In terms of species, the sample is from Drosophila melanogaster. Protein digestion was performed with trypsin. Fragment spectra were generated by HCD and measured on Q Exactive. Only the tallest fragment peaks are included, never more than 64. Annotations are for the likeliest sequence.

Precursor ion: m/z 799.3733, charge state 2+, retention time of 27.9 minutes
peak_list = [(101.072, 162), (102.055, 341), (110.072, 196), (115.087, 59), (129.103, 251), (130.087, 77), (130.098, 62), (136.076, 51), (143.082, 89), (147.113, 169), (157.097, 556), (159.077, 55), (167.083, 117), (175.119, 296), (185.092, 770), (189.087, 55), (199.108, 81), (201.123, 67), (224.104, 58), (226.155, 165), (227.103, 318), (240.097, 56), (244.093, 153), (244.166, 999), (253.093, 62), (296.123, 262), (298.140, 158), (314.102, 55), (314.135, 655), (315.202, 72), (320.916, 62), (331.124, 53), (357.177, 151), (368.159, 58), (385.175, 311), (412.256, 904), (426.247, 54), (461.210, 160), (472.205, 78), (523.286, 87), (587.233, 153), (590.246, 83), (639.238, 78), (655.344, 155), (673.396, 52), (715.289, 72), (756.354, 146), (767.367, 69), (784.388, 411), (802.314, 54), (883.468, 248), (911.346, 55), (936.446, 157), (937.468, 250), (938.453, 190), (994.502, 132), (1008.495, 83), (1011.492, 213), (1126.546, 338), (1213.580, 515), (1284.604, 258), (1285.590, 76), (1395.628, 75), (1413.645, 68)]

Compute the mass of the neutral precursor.
Take the m/z, subtract 1.00728, multiply what remains by 2, and you get 1596.732 Da.

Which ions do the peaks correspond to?
y1 +K = 147.11; y2 +P = 244.17; y3 +A = 315.20; y4 +P = 412.26; y6 +NE = 655.34; y7 +E = 784.39; y8 +V = 883.47; y9 +Q = 1011.49; y10 +D = 1126.55; y11 +S = 1213.58; y12 +A = 1284.60; y13 +E = 1413.65; b2 +SP = 185.09; b3 +E = 314.14; b4 +A = 385.18; b5 +S = 472.21; b6 +D = 587.23; b7 +Q = 715.29; y1-H2O = 129.10; y1-NH3 = 130.09; y2-H2O = 226.16; y5-H2O = 523.29; y7-NH3 = 767.37; y9-NH3 = 994.50; y13-H2O = 1395.63; b2-H2O = 167.08; b3-H2O = 296.12; a2 = 157.10; a4 = 357.18; int(AS) = 159.08; int(PE-CO) = 199.11; int(PE) = 227.10; int(DQ) = 244.09; int(PEA) = 298.14; int(SDQ) = 331.12; immonium Q = 101.07; immonium E = 102.06

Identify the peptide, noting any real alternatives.
SPEASDQVENEPAPK (confidence 99%)

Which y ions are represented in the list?
y1, y2, y3, y4, y6, y7, y8, y9, y10, y11, y12 and y13.